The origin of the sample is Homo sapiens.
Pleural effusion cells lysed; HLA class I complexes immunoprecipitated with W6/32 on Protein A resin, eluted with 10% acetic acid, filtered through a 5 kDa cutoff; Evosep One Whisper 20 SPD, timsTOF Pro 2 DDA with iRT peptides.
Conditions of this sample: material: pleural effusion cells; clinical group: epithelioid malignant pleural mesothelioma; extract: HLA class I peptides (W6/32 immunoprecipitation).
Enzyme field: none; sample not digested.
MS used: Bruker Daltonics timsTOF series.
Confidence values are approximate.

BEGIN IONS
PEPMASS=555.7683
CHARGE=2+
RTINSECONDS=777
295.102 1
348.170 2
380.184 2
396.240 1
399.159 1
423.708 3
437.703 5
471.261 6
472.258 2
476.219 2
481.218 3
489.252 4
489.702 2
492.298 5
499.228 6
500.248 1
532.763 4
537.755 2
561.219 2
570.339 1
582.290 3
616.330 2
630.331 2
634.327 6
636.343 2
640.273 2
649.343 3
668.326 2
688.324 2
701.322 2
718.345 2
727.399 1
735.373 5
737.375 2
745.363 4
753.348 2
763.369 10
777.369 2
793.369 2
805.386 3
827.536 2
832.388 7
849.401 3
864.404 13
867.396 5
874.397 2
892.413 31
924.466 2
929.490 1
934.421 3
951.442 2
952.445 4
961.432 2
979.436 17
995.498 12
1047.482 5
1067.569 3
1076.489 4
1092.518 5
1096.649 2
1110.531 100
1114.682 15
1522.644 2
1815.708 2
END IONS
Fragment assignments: {"1110.53": "precursor", "892.41": "b7", "979.44": "b8", "864.40": "a7", "995.50": "y8", "763.37": "b6", "634.33": "b5", "471.26": "b4", "437.70": "b7-H2O++", "735.37": "a6", "745.36": "b6-H2O", "489.25": "y8-H2O++", "481.22": "b8-H2O++", "874.40": "b7-H2O", "348.17": "y3", "640.27": "y5", "951.44": "a8", "961.43": "b8-H2O", "472.26": "b4 M+1", "924.47": "y7"}
Candidate peptides:
1. DARKYEESL (confidence 99%)
Precursor mass error: -11.9 ppm | Share of listed intensity explained: 64% | Backbone bonds with an ion: 7 of 8 | From protein: Probable ATP-dependent RNA helicase DDX60 (DDX60, Q8IY21) | Residues: 1068-1076 | Observed mass: 1109.522 Da